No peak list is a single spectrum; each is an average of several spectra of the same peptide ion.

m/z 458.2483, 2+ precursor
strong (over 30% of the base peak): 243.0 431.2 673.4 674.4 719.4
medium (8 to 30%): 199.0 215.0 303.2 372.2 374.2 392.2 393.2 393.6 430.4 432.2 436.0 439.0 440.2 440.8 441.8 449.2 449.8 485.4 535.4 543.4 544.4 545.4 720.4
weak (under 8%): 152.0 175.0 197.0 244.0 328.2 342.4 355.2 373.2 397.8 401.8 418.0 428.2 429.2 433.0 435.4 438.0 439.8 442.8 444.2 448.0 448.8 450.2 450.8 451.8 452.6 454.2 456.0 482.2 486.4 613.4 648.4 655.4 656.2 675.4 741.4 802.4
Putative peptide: LEELGAQR
How sure: 99%
Chemical formula: C38H66N12O14
Intensity explained: 51%
Cleavages seen: 7 of 7
Residues whose order the peaks leave open: none
Ions assigned: 673.4 is y6+; 431.2 is y4+; 243.0 is b2+; 674.4 is y6+ M+1; 544.4 is y5+; 372.2 is b3+; 449.2 is p-H2O++; 485.4 is b4+; 432.2 is y4+ M+1; 374.2 is y3+; 303.2 is y2+; 545.4 is y5+ M+1; 373.2 is b3+ M+1; 486.4 is b4+ M+1; 655.4 is y6-H2O+; 802.4 is y7+; 741.4 is b7+; 613.4 is b6+

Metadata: The biological source of the sample is Danio rerio. The method of fragmentation was CID. Low-resolution MS/MS; allow 0.5 m/z on fragment masses.